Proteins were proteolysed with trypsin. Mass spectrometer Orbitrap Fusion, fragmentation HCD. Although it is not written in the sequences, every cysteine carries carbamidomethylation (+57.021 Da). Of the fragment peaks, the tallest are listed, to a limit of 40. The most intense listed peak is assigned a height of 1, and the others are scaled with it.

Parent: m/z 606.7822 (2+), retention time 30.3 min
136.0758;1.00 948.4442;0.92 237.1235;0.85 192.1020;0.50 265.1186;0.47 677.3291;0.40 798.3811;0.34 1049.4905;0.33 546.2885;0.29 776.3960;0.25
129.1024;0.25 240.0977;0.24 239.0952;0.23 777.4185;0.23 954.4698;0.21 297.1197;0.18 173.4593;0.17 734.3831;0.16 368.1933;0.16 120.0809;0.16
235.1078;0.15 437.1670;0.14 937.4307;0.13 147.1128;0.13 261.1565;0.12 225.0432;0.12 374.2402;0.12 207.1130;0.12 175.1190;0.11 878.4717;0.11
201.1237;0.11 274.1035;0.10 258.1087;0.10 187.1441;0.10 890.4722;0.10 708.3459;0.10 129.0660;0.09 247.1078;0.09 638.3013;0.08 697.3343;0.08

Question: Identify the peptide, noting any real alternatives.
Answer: YTGDVMGDLNK (almost certain)

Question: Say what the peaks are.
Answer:
  129.1024 y(1)-H2O
  136.0758 Imm-Y
  147.1128 y(1)
  237.1235 a(2)
  247.1078 b(2)-H2O
  261.1565 y(2)
  265.1186 b(2)
  274.1035 internal TGD
  374.2402 y(3)
  437.1670 b(4)
  546.2885 y(5)
  677.3291 y(6)
  776.3960 y(7)
  948.4442 y(9)
  1049.4905 y(10)